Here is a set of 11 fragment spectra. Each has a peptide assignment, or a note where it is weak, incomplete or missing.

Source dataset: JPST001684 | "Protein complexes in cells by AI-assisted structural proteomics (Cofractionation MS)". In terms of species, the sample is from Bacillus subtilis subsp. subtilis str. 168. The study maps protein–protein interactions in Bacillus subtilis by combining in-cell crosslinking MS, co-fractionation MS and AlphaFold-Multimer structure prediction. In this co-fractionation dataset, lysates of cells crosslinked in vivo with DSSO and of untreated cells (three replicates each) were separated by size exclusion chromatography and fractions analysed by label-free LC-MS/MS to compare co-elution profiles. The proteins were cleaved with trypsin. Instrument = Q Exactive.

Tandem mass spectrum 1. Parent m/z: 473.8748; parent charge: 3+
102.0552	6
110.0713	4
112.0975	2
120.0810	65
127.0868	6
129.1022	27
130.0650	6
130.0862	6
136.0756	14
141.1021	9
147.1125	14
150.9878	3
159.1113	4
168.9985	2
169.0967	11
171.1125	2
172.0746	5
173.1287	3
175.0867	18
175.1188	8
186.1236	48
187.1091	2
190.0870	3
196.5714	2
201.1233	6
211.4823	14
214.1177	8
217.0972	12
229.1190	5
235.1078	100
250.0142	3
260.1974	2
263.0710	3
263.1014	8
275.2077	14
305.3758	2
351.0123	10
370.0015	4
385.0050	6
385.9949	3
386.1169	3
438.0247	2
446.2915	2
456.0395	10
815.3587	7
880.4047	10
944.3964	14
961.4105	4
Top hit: DFNVEDYM[+15.9949]DKK
Match probability: 0.99
Molecular formula: C61H90N14O23S
Calculated monoisotopic mass: 1418.6024 Da
Protein match: 3-oxoacyl-[acyl-carrier-protein] synthase 2 (fabF, O34340)
Taxon: Bacillus subtilis
Marked peaks: 102.0552 -> E immonium; 120.0810 -> F immonium; 129.1022 -> y1-H2O; 130.0862 -> y1-NH3; 136.0756 -> Y immonium; 147.1125 -> y1; 186.1236 -> internal NV-CO; 187.1091 -> y3-NH3 2+; 201.1233 -> internal VE-CO; 214.1177 -> internal NV; 229.1190 -> internal VE; 235.1078 -> a2; 263.0710 -> internal M[+15.9949]D; 263.1014 -> b2; 275.2077 -> y2; 815.3587 -> y6; 880.4047 -> y7-CH4SO; 944.3964 -> y7

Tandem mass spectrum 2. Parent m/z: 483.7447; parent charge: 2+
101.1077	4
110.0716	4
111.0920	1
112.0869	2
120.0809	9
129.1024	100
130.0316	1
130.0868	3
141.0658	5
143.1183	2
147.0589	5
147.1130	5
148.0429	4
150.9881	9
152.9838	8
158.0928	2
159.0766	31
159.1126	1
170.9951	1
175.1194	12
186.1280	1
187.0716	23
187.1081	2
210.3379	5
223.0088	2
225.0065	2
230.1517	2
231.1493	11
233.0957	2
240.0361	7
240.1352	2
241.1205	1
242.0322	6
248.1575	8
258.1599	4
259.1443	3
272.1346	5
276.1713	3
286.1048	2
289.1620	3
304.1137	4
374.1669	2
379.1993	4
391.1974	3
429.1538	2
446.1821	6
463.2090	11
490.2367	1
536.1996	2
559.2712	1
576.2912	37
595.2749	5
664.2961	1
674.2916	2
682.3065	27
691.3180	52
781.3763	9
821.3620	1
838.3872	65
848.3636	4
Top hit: KFDIC[+71.0371]NR
Match probability: 0.90
Protein match: Shikimate dehydrogenase (NADP(+)) (aroE, P54374)
Taxon: Bacillus subtilis
Marked peaks: 101.1077 -> a1; 112.0869 -> R-NH3 immonium; 120.0809 -> F immonium; 158.0928 -> y1-NH3; 175.1194 -> y1; 258.1599 -> b2-H2O; 259.1443 -> b2-NH3; 272.1346 -> y2-NH3; 276.1713 -> b2; 289.1620 -> y2; 374.1669 -> b3-NH3; 391.1974 -> b3; 446.1821 -> y3-NH3; 463.2090 -> y3; 559.2712 -> y4-NH3; 576.2912 -> y4; 674.2916 -> y5-NH3; 691.3180 -> y5; 821.3620 -> y6-NH3; 838.3872 -> y6

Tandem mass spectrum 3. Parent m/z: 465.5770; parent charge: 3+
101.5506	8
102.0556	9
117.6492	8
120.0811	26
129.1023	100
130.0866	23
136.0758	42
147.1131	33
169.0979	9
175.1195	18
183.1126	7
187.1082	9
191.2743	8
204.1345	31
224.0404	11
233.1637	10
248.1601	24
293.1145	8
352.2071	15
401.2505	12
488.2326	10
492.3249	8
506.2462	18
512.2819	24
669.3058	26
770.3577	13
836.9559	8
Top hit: KPASQLTYEETK
Match probability: 0.99
Molecular formula: C61H99N15O22
Calculated monoisotopic mass: 1393.7089 Da
Protein match: Ribonuclease P protein component (rnpA, P25814)
Taxon: Bacillus subtilis
Marked peaks: 102.0556 -> E immonium; 129.1023 -> y1-H2O; 130.0866 -> y1-NH3; 136.0758 -> Y immonium; 147.1131 -> y1; 169.0979 -> internal PA; 248.1601 -> y2; 293.1145 -> internal YE; 488.2326 -> y4-H2O; 506.2462 -> y4; 512.2819 -> b5; 669.3058 -> y5; 770.3577 -> y6

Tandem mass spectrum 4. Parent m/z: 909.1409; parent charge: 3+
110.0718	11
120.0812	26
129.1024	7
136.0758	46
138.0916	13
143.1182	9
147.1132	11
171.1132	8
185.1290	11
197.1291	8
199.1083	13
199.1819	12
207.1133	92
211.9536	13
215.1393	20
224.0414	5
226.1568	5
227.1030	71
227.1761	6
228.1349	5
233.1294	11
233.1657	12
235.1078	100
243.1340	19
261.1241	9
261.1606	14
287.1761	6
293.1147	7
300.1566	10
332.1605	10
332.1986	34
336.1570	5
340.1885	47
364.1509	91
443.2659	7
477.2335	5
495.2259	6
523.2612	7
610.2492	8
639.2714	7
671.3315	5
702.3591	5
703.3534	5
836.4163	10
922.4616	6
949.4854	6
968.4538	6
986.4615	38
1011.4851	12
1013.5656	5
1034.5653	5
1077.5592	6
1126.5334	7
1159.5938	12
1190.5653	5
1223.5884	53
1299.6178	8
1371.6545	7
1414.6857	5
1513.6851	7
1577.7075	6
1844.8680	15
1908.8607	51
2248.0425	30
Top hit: IIEGLNEVIDPNQNVQIALETM[+15.9949]AGK
Match probability: 0.90
Molecular formula: C117H197N31O41S
Calculated monoisotopic mass: 2724.4004 Da
Protein match: Probable endonuclease 4 (nfo, P54476)
Taxon: Bacillus subtilis
Marked peaks: 129.1024 -> y1-H2O; 138.0916 -> y3 2+; 147.1132 -> y1; 199.1819 -> a2; 227.1761 -> b2; 523.2612 -> y5; 836.4163 -> y8; 949.4854 -> y9; 1013.5656 -> y10-CH4SO; 1077.5592 -> y10; 1159.5938 -> y11-NH3

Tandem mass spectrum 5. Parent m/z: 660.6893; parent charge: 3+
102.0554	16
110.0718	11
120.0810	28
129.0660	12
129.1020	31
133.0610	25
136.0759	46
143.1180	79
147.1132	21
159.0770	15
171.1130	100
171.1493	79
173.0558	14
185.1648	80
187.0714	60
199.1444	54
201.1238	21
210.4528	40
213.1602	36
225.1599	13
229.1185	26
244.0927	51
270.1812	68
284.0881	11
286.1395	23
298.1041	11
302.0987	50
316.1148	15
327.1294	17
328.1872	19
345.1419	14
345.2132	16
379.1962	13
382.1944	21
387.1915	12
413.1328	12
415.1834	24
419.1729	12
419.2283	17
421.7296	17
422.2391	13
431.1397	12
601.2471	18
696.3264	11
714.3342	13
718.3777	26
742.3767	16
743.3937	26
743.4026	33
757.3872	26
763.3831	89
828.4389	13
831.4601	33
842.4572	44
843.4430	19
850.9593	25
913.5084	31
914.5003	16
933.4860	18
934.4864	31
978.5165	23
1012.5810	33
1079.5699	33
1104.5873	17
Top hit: VKDEVSIYIGIPFC[+71.0371]PTK
Match probability: 0.90
Protein match: Oxygen-independent coproporphyrinogen-III oxidase-like protein HemZ (hemZ, Q796V8)
Taxon: Bacillus subtilis
Marked peaks: 102.0554 -> E immonium; 120.0810 -> F immonium; 129.1020 -> y1-H2O; 136.0759 -> Y immonium; 147.1132 -> y1; 328.1872 -> y3-NH3; 345.2132 -> y3; 382.1944 -> y6 2+; 763.3831 -> y6; 933.4860 -> y8; 934.4864 -> b8; 1104.5873 -> b10

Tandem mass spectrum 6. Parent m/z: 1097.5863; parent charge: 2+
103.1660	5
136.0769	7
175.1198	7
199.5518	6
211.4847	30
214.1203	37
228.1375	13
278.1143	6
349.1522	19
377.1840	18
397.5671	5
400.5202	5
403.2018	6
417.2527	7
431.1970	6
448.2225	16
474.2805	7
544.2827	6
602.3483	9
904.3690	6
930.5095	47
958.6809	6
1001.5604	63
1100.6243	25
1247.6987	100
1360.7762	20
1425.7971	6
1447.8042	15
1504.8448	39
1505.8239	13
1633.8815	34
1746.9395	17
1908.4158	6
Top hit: VNYALEGSIFVAGSAIQWLR
Match probability: 0.99
Molecular formula: C102H156N26O28
Calculated monoisotopic mass: 2193.1582 Da
Protein match: Glycerol kinase (glpK, P18157)
Taxon: Bacillus subtilis
Marked peaks: 136.0769 -> Y immonium; 175.1198 -> y1; 214.1203 -> b2; 228.1375 -> internal VAG; 278.1143 -> internal NY; 349.1522 -> internal NYA; 377.1840 -> b3; 431.1970 -> b4-NH3; 448.2225 -> b4; 474.2805 -> y3; 544.2827 -> b5-NH3; 602.3483 -> y4; 930.5095 -> y8; 1001.5604 -> y9; 1100.6243 -> y10; 1247.6987 -> y11; 1360.7762 -> y12; 1447.8042 -> y13; 1504.8448 -> y14; 1633.8815 -> y15; 1746.9395 -> y16

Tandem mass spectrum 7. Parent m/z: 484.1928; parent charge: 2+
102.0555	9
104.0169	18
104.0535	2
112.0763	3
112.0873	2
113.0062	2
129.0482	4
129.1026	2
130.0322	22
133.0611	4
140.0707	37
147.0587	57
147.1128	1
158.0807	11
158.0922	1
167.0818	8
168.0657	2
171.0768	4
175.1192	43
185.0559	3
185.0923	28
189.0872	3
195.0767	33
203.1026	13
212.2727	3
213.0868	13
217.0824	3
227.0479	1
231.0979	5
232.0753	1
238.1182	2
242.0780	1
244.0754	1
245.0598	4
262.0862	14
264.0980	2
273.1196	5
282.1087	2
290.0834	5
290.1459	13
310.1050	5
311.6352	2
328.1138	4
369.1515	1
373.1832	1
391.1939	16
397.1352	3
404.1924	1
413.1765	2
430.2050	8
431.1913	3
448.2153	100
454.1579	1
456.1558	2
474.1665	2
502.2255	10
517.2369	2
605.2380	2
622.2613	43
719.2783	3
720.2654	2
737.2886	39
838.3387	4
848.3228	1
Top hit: ETDC[+71.0371]GTDR
Match probability: 0.90
Protein match: DNA-directed RNA polymerase subunit beta' (rpoC, P37871)
Taxon: Bacillus subtilis
Marked peaks: 102.0555 -> a1; 112.0873 -> R-NH3 immonium; 158.0922 -> y1-NH3; 175.1192 -> y1; 189.0872 -> internal TD-CO; 203.1026 -> a2; 213.0868 -> b2-H2O; 217.0824 -> internal TD; 231.0979 -> b2; 232.0753 -> internal C[+71.0371]G; 262.0862 -> internal DC[+71.0371]-CO; 273.1196 -> y2-NH3; 290.0834 -> internal DC[+71.0371]; 290.1459 -> y2; 311.6352 -> y5 2+; 328.1138 -> b3-H2O; 369.1515 -> y6 2+; 373.1832 -> y3-H2O; 391.1939 -> y3; 430.2050 -> y4-H2O; 431.1913 -> y4-NH3; 448.2153 -> y4; 605.2380 -> y5-NH3; 622.2613 -> y5; 719.2783 -> y6-H2O; 720.2654 -> y6-NH3; 737.2886 -> y6; 838.3387 -> y7

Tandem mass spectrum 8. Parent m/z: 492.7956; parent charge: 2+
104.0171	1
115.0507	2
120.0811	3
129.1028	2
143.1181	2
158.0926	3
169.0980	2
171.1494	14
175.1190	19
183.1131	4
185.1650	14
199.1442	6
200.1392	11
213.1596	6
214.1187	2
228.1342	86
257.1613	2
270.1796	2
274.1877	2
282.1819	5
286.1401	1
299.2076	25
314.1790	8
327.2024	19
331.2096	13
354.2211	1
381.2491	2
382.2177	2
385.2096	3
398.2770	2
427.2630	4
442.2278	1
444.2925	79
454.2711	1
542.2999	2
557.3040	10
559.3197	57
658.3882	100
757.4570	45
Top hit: GGLVVDIGVR
Match probability: 0.99
Molecular formula: C43H77N13O13
Calculated monoisotopic mass: 983.5764 Da
Protein match: Small ribosomal subunit protein bS1 homolog (ypfD, P38494)
Taxon: Bacillus subtilis
Marked peaks: 115.0507 -> b2; 158.0926 -> y1-NH3; 171.1494 -> internal VV-CO; 175.1190 -> y1; 185.1650 -> internal LV-CO; 199.1442 -> internal VV; 200.1392 -> a3; 213.1596 -> internal LV; 228.1342 -> b3; 257.1613 -> y2-NH3; 270.1796 -> internal GLV; 274.1877 -> y2; 286.1401 -> internal DIG; 299.2076 -> a4; 314.1790 -> y3-NH3; 327.2024 -> b4; 331.2096 -> y3; 385.2096 -> internal VDIG; 427.2630 -> y4-NH3; 444.2925 -> y4; 559.3197 -> y5; 658.3882 -> y6; 757.4570 -> y7

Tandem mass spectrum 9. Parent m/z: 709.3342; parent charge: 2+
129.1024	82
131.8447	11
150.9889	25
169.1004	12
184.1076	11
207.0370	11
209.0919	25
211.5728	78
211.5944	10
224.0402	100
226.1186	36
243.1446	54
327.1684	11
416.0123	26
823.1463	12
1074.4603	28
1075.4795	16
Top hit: NKTPC[+71.0371]TYC[+71.0371]AFK
Match probability: 0.60
Marked peaks: 129.1024 -> y1-H2O; 226.1186 -> b2-NH3; 243.1446 -> b2; 327.1684 -> b3-NH3; 1074.4603 -> y8

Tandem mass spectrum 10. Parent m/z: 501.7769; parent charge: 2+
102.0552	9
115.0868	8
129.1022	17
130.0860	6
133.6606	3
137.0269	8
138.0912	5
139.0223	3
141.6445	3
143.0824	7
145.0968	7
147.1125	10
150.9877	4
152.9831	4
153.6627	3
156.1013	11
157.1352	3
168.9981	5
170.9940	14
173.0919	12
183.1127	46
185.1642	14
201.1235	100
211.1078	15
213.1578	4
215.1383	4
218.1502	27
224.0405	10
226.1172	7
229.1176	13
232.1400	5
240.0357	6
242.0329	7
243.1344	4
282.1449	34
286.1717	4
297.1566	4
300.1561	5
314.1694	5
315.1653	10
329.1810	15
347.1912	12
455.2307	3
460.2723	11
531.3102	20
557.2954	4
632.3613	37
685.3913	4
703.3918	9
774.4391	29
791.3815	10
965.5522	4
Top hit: EVAATAIEAK
Match probability: 0.99
Molecular formula: C43H75N11O16
Calculated monoisotopic mass: 1001.5393 Da
Protein match: Uncharacterized protein YjlC (yjlC, O34633)
Taxon: Bacillus subtilis
Marked peaks: 102.0552 -> a1; 115.0868 -> internal AA-CO; 129.1022 -> y1-H2O; 130.0860 -> y1-NH3; 143.0824 -> internal AA; 145.0968 -> internal AT-CO; 147.1125 -> y1; 173.0919 -> internal AT; 201.1235 -> a2; 211.1078 -> b2-H2O; 215.1383 -> internal IE-CO; 218.1502 -> y2; 229.1176 -> b2; 243.1344 -> internal IE; 282.1449 -> b3-H2O; 300.1561 -> b3; 314.1694 -> internal AIE; 315.1653 -> internal AATA; 329.1810 -> y3-H2O; 347.1912 -> y3; 460.2723 -> y4; 531.3102 -> y5; 632.3613 -> y6; 685.3913 -> y7-H2O; 703.3918 -> y7; 774.4391 -> y8

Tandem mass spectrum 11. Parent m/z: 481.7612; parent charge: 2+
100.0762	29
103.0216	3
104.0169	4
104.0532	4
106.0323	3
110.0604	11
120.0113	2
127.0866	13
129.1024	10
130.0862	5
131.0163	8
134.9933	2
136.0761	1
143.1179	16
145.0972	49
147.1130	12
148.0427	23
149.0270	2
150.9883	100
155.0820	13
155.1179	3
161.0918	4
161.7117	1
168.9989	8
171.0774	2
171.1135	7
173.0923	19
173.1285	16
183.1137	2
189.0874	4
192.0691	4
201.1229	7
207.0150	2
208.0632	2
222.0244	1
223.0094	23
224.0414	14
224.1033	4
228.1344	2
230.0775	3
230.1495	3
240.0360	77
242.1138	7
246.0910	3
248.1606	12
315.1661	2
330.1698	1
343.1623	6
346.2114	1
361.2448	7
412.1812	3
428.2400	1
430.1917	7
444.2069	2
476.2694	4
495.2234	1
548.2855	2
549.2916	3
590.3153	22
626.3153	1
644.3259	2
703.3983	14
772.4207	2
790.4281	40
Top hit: ATSLNDLTK
Match probability: 0.99
Molecular formula: C40H71N11O16
Calculated monoisotopic mass: 961.5080 Da
Protein match: Riboflavin synthase (ribE, P16440)
Taxon: Bacillus subtilis
Marked peaks: 129.1024 -> y1-H2O; 130.0862 -> y1-NH3; 145.0972 -> a2; 147.1130 -> y1; 155.0820 -> b2-H2O; 173.0923 -> b2; 230.1495 -> y2-H2O; 242.1138 -> b3-H2O; 248.1606 -> y2; 315.1661 -> internal SLN; 343.1623 -> internal LND; 361.2448 -> y3; 430.1917 -> internal SLND; 444.2069 -> internal NDLT; 476.2694 -> y4; 590.3153 -> y5; 703.3983 -> y6; 772.4207 -> y7-H2O; 790.4281 -> y7